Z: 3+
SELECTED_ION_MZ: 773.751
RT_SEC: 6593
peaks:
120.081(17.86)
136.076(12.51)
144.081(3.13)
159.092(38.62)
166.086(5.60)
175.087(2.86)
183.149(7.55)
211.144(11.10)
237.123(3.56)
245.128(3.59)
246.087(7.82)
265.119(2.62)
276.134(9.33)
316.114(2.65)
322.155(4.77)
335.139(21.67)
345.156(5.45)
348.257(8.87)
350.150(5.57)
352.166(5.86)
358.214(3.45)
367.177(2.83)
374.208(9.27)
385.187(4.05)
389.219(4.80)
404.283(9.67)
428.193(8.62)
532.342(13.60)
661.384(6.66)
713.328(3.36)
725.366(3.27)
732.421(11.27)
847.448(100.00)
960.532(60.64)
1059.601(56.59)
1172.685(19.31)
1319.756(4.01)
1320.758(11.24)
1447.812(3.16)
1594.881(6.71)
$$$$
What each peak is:
- 166.09: y1+
- 352.17: y2+
- 725.37: y5+
- 404.28: b1+
- 532.34: b2+
- 661.38: b3+
- 732.42: b4+
- 847.45: b5+
- 960.53: b6+
- 1059.60: b7+
- 1172.69: b8+
- 1319.76: b9+
- 1447.81: b10+
- 1594.88: b11+
- 183.15: internal-PL-CO
- 211.14: internal-PL
- 245.13: internal-FP
- 276.13: internal-FQ
- 316.11: internal-EAD
- 322.16: internal-YW-CO
- 350.15: internal-YW
- 358.21: internal-FPL
- 374.21: internal-PLY
- 389.22: internal-IFQ
- 120.08: imm F
- 136.08: imm Y
- 159.09: imm W
Potential peptides:
- [TMTpro]-VQEADLVIFQFPLYWF	almost certain
Modified residues: a TMTpro tag on the N-terminus
Cleavages seen: 13 of 15
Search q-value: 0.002
Source protein: Ribosyldihydronicotinamide dehydrogenase [quinone] (Nqo2, Q6AY80)
Residues: 92-107
Organism: Rattus norvegicus
Neutral mass: 2318.231 Da
Order not shown by the fragments: P12-Y14

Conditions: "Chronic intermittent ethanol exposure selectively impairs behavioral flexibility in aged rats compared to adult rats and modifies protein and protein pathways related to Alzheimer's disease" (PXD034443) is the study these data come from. Derived from Rattus norvegicus. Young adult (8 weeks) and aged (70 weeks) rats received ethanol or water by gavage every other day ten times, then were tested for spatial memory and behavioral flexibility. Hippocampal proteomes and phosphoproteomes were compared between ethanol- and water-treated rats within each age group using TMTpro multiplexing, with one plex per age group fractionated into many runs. Sample details: material: hippocampus; time: young adult (8 weeks old at start); tmt mix: ethanol gavage and water gavage rats; fraction: 16. Digestion: trypsin. Measured on Q Exactive HF.